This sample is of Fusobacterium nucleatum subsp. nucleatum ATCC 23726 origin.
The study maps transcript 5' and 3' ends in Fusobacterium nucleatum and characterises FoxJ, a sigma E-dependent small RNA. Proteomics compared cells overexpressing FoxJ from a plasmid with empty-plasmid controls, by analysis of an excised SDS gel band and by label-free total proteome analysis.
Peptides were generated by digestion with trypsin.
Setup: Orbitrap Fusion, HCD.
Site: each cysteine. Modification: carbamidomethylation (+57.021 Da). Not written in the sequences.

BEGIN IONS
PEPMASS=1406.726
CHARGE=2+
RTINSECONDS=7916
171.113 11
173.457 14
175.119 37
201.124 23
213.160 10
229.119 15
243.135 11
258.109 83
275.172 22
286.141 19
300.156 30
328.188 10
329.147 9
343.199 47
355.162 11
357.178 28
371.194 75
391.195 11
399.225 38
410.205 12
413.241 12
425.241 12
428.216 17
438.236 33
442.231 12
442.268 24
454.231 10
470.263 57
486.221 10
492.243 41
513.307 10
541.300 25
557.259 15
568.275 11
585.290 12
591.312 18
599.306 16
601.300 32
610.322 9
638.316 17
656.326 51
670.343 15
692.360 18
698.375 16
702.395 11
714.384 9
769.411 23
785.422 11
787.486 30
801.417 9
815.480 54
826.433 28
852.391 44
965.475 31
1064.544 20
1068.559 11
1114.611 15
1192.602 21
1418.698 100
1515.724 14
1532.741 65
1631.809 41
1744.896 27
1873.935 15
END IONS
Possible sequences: {"AADIVADIGLEIVNPEQVICTVTTDR": 0.99}
Mods: only the fixed ones; Monoisotopic mass: 2811.4324 Da; Share of listed intensity explained: 75%; Bonds covered: 21 of 25; Source protein: DNA-directed RNA polymerase subunit alpha (rpoA, Q8RE44); Location: 111-136; Organism: Fusobacterium nucleatum; Precursor neutral mass: 2811.437 Da; Residues whose order the peaks leave open: A1-D3, P15-E16, T24-D25
What each peak is: y1 175.119, y3 391.195, y4 492.243, y5 591.312, y6 692.360, y7 852.391, y8 965.475, y9 1064.544, y10 1192.602, y12 1418.698, y13 1532.741, y14 1631.809, y15 1744.896, y16 1873.935, b3 258.109, b4 371.194, b5 470.263, b6 541.300, b7 656.326, b8 769.411, b9 826.433, b11 1068.559, y13-NH3 1515.724, b7-H2O 638.316, a4 343.199, a5 442.268, a6 513.307, int(VA) 171.113, int(TV) 201.124, int(IV) 213.160, int(DI) 229.119, int(LE) 243.135, int(VAD) 286.141, int(ADI) 300.156, int(DIV) 328.188, int(PEQ) 355.162, int(EQV) 357.178, int(ADIV) 399.225, int(IGLE) 413.241, int(PEQV) 454.231